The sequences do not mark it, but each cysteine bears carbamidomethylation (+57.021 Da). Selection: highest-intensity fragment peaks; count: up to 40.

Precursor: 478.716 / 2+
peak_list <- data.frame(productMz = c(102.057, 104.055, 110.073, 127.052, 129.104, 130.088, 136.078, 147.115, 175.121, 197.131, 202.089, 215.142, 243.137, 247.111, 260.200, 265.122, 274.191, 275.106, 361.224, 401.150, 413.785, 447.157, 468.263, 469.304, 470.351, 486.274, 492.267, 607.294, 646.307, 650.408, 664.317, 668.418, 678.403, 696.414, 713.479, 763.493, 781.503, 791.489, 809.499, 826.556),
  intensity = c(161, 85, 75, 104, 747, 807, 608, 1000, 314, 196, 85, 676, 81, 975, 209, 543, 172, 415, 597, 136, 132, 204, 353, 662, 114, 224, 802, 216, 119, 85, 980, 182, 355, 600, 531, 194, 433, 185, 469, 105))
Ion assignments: 175.12 is y1+ +R, 274.19 is y2+ +V, 361.22 is y3+ +S, 492.27 is y4+ +M, 607.29 is y5+ +D, 664.32 is y6+ +G, 646.31 is y6-H2O+, 275.11 is b2-H2O+, 447.16 is b4-H2O+, 102.06 is a1+, 265.12 is a2+, 104.06 is immonium M, 136.08 is immonium Y
Ranking:
- EYGDMSVR	confident, 99%
Modifications: none | Elemental formula: C39H61N11O15S | Calculated monoisotopic mass: 955.4069 Da | Cleavages seen: 6 of 7 | Source protein: Cell shape-determining protein MreB (mreB, A0AAW9JX55) | Position in protein: 222-229 | Protein's organism: Carnobacterium maltaromaticum | Residues the ladder does not order: E1-Y2

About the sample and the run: Sample conditions: material: bacterial cells; medium: meat simulation medium; time: exponential growth phase. Protease used: trypsin. Peptides were fragmented with HCD and the spectra were recorded on Q Exactive HF-X.